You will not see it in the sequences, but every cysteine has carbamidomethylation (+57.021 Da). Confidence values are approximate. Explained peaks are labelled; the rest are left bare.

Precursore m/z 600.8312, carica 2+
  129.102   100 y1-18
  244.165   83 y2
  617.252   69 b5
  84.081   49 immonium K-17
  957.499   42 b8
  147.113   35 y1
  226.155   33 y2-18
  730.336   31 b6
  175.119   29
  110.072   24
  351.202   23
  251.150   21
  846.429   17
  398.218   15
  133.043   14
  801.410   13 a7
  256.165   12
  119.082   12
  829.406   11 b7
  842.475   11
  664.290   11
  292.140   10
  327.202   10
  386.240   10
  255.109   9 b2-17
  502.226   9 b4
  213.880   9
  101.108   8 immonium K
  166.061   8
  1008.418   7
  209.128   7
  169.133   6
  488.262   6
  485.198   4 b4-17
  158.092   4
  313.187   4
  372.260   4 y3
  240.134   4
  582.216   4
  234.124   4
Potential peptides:
* DRETDIVKPK | 99%
Chemical formula: C51H89N15O18
Error: -2.6 ppm
Explained intensity: 64%
Protein: Multiprotein-bridging factor 1 (MBF1, O14467)
Measured neutral mass: 1199.648 Da
Termini: one end was not made by the enzyme
Residues the ladder does not order: D1-T4

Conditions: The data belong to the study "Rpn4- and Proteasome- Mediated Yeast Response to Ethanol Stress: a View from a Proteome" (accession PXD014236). The sample originates from Saccharomyces cerevisiae. Sample conditions: medium: YPD. The proteins had been digested by trypsin. Note that the instrument was Q Exactive HF.